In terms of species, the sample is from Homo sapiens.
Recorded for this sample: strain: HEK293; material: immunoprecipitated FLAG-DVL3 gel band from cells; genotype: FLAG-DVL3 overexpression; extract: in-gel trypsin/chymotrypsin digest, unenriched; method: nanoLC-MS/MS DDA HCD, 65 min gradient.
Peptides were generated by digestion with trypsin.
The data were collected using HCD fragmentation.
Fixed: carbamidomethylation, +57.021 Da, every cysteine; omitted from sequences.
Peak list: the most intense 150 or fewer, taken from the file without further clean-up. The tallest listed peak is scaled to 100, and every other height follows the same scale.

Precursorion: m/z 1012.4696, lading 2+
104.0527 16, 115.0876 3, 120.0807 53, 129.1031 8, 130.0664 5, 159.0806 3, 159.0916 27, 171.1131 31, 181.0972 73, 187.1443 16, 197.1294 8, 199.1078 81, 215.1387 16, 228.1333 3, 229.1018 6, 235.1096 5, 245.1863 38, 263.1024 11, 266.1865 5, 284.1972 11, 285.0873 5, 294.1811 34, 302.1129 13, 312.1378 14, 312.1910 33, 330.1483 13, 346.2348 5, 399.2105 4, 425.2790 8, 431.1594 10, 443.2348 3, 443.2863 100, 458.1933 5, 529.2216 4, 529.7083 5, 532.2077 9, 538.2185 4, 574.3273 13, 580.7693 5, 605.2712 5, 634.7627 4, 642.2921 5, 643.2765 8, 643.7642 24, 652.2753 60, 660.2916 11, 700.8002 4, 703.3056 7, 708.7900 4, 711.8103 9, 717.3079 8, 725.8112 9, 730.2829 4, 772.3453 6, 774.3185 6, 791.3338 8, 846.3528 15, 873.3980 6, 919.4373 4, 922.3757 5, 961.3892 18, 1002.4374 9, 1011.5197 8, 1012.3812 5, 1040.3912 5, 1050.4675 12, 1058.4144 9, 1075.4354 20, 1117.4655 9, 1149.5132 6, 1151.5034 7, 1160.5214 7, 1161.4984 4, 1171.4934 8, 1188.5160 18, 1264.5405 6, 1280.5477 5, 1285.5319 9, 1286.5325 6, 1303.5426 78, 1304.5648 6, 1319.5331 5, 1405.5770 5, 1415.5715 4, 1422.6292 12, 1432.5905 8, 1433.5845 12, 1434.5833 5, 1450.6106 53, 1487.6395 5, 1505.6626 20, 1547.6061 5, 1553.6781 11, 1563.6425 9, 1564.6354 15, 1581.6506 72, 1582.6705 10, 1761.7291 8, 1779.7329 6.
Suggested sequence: WDETKGEDNIDFMPTIL
Confidence: 0.99
Chemical formula: C90H134N20O31S
Precursor error: +0.1 ppm
Bonds covered: 14 of 16
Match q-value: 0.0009
Source protein: DNA replication licensing factor MCM5 (MCM5, P33992)
Protein positions: 495-511
Residues the ladder does not order: G6-E7
Fragment annotation:
245.19,y2
346.23,y3
443.29,y4
574.33,y5
919.44,y16++
302.11,b2
431.16,b3
532.21,b4
660.29,b5
846.35,b7
961.39,b8
1075.44,b9
538.22,b9++
1188.52,b10
1303.54,b11
652.28,b11++
1450.61,b12
725.81,b12++
1581.65,b13
791.33,b13++
1779.73,b15
425.28,y4-H2O
642.29,b5-H2O
643.28,b5-NH3
1058.41,b9-NH3
529.22,b9-H2O++
529.71,b9-NH3++
1171.49,b10-NH3
1285.53,b11-H2O
643.76,b11-NH3++
1432.59,b12-H2O
1433.58,b12-NH3
1563.64,b13-H2O
1564.64,b13-NH3
1761.73,b15-H2O
1160.52,a10
171.11,int PT-CO
181.10,int PT-H2O
187.14,int TI-CO
197.13,int TI-H2O
199.11,int PT
215.14,int TI
228.13,int NI
229.10,int MP
235.11,int DF-CO
263.10,int DF
294.18,int PTI-H2O
312.14,int MPT-H2O
312.19,int PTI
330.15,int MPT
443.23,int MPTI
104.05,immonium M
120.08,immonium F
159.09,immonium W
1286.53,b11-H2O iso1
1434.58,b12-NH3 iso1